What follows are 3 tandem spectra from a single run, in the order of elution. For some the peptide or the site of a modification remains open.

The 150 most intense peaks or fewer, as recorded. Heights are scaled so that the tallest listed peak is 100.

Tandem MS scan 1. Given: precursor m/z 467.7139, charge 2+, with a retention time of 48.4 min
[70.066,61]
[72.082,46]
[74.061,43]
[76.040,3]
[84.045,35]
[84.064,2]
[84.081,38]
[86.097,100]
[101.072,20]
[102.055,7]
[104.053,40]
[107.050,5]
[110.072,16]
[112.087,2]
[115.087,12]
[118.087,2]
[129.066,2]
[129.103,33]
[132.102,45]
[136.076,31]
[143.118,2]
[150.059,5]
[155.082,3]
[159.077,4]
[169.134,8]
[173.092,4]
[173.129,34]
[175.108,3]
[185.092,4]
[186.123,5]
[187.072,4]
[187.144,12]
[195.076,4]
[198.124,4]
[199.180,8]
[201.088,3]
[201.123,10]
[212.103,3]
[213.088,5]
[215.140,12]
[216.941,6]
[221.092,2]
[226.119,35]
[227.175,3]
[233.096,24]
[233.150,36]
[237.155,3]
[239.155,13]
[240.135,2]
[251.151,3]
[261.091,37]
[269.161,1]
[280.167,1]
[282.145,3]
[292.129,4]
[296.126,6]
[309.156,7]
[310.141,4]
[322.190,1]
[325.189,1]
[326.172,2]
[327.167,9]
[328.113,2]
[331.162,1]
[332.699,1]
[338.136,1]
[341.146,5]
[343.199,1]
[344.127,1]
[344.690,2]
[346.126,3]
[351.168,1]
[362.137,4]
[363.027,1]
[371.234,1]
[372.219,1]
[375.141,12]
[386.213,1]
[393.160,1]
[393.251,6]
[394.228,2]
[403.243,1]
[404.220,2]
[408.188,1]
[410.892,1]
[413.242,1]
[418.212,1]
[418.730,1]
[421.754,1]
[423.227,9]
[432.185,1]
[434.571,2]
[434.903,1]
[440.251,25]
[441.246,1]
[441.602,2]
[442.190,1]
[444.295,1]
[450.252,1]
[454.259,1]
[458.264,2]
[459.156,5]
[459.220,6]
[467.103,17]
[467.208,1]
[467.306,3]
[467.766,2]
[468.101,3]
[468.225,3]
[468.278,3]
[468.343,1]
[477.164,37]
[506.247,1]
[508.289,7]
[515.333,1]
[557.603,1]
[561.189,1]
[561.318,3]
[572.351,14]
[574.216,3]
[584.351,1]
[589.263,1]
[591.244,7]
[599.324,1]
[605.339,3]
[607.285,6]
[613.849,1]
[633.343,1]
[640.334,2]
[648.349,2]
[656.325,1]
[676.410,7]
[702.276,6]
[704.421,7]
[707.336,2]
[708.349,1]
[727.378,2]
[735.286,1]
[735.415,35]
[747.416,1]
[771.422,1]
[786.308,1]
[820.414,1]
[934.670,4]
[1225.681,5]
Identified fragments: 132.102 y1 +I | 233.150 y2 +T | 458.264 y4 +PQ | 261.091 b2 +ME | 362.137 b3 +T | 477.164 b4 +D | 574.216 b5 +P | 702.276 b6 +Q | 215.140 y2-H2O | 343.199 y3-H2O | 440.251 y4-H2O | 656.325 y6-H2O | 344.127 b3-H2O | 459.156 b4-H2O | 786.308 b7-NH3 | 233.096 a2 | 309.156 internal-PQT-H2O | 327.167 internal-PQT | 328.113 internal-ETD-H2O | 341.146 internal-DPQ | 346.126 internal-ETD | 442.190 internal-TDPQ | 70.066 immonium P | 74.061 immonium T | 84.045 immonium E-H2O | 86.097 immonium L/I | 101.072 immonium Q | 102.055 immonium E | 104.053 immonium M
ID: METDPQTI - 95%

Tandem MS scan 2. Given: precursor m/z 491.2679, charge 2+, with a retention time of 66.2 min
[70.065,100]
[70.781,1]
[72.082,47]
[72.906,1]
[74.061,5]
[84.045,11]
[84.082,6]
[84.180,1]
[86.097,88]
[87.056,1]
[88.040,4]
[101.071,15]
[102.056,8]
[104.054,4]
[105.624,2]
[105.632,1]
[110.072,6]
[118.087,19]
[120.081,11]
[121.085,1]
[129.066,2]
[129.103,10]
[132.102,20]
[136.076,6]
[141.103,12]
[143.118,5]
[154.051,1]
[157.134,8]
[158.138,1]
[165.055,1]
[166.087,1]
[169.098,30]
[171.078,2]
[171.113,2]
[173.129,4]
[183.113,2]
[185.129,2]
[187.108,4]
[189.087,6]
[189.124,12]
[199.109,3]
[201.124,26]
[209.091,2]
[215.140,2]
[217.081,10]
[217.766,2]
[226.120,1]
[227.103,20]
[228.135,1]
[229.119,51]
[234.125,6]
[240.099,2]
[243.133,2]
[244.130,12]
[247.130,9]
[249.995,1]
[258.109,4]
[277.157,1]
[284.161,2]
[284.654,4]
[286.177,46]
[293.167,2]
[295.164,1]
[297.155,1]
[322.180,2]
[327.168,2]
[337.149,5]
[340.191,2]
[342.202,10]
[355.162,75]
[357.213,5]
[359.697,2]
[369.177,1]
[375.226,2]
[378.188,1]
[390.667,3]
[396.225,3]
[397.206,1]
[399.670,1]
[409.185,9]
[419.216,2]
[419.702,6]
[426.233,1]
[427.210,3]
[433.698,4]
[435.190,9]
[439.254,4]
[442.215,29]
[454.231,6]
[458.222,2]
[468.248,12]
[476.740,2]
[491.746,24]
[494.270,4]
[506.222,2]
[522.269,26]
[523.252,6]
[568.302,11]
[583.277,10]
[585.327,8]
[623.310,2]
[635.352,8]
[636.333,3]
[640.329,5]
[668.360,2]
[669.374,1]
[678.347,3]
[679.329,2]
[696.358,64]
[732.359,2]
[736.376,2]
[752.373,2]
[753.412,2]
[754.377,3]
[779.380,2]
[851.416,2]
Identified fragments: 118.087 y1 +V | 189.124 y2 +A | 286.177 y3 +P | 640.329 y6 +PEQ | 753.412 y7 +L | 229.119 b2 +VE | 342.202 b3 +L | 439.254 b4 +P | 568.302 b5 +E | 696.358 b6 +Q | 171.113 y2-H2O | 396.225 y4-H2O | 397.206 y4-NH3 | 623.310 y6-NH3 | 736.376 y7-NH3 | 678.347 b6-H2O | 679.329 b6-NH3 | 201.124 a2 | 668.360 a6 | 141.103 internal-PA-CO | 169.098 internal-PA | 199.109 internal-PE-CO | 209.091 internal-PE-H2O | 215.140 internal-EL-CO | 226.120 internal-QP | 227.103 internal-PE | 240.099 internal-EQ-H2O | 243.133 internal-EL | 258.109 internal-EQ | 297.155 internal-QPA | 337.149 internal-PEQ-H2O | 355.162 internal-PEQ | 468.248 internal-LPEQ | 523.252 internal-PEQPA | 70.065 immonium P | 72.082 immonium V | 84.045 immonium E-H2O | 86.097 immonium L/I | 101.071 immonium Q | 102.056 immonium E
ID: VELPEQPAV - 95%

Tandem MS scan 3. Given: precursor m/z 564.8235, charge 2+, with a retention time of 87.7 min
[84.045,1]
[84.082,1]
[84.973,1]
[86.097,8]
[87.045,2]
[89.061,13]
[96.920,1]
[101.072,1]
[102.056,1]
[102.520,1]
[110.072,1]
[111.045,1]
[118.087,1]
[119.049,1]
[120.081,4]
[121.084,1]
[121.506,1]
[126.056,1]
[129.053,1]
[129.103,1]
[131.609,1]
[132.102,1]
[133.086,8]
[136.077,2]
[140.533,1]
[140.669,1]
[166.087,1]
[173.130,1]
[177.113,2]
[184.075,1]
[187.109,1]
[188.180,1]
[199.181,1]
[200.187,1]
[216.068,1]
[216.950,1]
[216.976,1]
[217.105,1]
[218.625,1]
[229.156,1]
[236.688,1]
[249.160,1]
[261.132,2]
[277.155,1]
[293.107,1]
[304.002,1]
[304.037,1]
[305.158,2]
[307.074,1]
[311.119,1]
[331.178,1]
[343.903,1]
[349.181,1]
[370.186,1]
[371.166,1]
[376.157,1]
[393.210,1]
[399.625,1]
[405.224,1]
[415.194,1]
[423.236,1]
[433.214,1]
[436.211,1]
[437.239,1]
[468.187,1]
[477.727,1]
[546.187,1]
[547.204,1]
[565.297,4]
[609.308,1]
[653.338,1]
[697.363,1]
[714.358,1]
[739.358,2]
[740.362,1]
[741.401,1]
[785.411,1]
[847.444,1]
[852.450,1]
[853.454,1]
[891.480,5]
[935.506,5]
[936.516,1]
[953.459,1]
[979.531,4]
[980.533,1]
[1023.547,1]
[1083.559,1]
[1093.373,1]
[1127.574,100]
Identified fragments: no ion series assigned
ID: no reliable match

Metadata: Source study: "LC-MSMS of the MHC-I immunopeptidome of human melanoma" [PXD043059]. The sample was sourced from Homo sapiens. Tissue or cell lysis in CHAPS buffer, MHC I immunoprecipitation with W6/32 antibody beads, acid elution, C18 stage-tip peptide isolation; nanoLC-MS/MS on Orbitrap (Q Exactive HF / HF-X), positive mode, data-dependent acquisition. Sample conditions: extract: MHC class I immunoprecipitated peptides. The peptides went into the measurement without being digested by a protease.